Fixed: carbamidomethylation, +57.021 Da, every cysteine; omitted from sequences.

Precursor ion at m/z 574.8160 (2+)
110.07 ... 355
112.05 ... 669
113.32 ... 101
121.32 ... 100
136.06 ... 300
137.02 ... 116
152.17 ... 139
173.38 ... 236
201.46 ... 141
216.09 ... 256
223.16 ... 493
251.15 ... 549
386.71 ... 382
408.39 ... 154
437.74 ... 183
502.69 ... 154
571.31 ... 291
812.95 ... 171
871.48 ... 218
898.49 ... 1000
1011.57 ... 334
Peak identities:
ion	m/z
y5	571.31
y8	898.49
y9	1011.57
b2	251.15
b7²⁺	386.71
b8	871.48
a2	223.16
imm(H)	110.07
Candidate: HLVLDHGVMK
Reliability: 99%
Not ruled out: none
Mods: none
Molecular formula: C51H85N15O13S
Share of listed intensity explained: 57%
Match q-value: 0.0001
Protein: Membrane protein insertase YidC (yidC, A0A0D8FU09)
Residues: 144-153
Taxon: Ferrimicrobium acidiphilum
Measured neutral mass: 1147.617 Da
Stretches of unproven order: V3-D5, H6-G7, M9-K10

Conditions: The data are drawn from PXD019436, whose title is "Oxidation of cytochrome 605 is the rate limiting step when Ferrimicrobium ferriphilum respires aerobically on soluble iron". organism=Ferrimicrobium acidiphilum DSM 19497. Recorded for this sample: strain: DSM 19497; material: cells. The protease used was trypsin. Acquired on Orbitrap Fusion with HCD.